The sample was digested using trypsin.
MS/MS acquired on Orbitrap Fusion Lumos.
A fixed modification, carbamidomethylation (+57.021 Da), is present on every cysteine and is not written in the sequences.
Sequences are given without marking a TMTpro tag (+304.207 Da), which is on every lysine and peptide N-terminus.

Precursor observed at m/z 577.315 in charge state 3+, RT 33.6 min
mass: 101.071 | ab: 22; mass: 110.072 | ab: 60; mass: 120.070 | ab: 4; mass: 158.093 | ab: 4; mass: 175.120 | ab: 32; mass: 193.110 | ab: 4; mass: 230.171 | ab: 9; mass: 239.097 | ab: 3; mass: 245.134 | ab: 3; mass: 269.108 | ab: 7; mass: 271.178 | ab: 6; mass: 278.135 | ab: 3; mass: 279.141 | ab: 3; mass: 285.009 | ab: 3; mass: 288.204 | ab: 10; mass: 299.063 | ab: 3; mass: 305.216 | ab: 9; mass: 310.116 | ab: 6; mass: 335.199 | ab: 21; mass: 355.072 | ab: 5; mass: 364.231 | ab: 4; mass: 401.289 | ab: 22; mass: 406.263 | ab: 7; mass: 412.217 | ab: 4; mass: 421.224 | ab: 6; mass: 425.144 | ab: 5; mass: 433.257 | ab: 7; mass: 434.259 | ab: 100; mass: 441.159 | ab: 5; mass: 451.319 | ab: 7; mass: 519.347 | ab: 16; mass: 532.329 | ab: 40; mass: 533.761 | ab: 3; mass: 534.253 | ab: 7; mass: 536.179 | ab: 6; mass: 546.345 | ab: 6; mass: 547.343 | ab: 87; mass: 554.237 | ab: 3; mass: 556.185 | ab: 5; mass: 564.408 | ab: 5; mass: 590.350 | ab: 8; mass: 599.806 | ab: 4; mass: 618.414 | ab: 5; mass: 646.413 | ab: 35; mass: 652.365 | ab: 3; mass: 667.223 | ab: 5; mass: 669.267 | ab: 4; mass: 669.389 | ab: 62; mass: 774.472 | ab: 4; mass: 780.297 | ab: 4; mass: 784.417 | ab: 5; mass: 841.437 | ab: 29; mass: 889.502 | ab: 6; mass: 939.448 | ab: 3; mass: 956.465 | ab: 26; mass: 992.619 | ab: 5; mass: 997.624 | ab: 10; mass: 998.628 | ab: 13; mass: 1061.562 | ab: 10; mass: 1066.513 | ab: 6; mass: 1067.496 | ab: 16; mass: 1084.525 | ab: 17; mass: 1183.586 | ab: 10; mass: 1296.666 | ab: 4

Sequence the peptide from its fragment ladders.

The precursor is at m/z 577.315, its charge is 3+, and its neutral mass is 1728.923 Da.

Series: y; read from: C-terminus; start: water plus a proton (19.018):
y1 175.120: +156.102 = R
y2 288.204: +113.084 = L/I
y3 401.289: +113.085 = L/I
y4 532.329: +131.040 = M
y5 669.389: +137.060 = H
y6 784.417: +115.028 = D
y7 841.437: +57.020 = G
y8 956.465: +115.028 = D
y9 1084.525: +128.060 = Q
y10 1183.586: +99.061 = V
Taking the last y ion from MH+ leaves 546.34 = a mass that would fit E + L/I, after taking off the terminal +304.21

b series, N-terminal end first, starting from the mass of a proton (1.007):
b1 434.259: +433.252 = E with the terminal +304.21
b2 547.343: +113.084 = L/I
b3 646.413: +99.070 = V
b4 774.472: +128.059 = Q
b5 889.502: +115.030 = D

So the match is EIVQDGDHMIIR, and its mass works out to 1728.915 Da. Note that the steps do not separate L from I.

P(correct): 99%
Assignments: 101.071: immonium Q; 110.072: immonium H; 158.093: y(1)-NH3+; 175.120: y(1)+; 245.134: int. MI; 269.108: int. HM; 271.178: y(2)-NH3+; 288.204: y(2)+; 305.216: tag ion; 310.116: int. GDH; 335.199: y(5)++; 401.289: y(3)+; 406.263: a(1)+; 412.217: y(7)-H2O++; 421.224: y(7)++; 425.144: int. DGDH; 434.259: b(1)+; 441.159: int. GDHM; 519.347: a(2)+; 532.329: y(4)+; 533.761: y(9)-H2O++; 534.253: y(9)-NH3++; 547.343: b(2)+; 599.806: b(8)++; 618.414: a(3)+; 646.413: b(3)+; 652.365: y(5)-NH3+; 669.389: y(5)+; 774.472: b(4)+; 784.417: y(6)+; 841.437: y(7)+; 889.502: b(5)+; 939.448: y(8)-NH3+; 956.465: y(8)+; 1066.513: y(9)-H2O+; 1067.496: y(9)-NH3+; 1084.525: y(9)+; 1183.586: y(10)+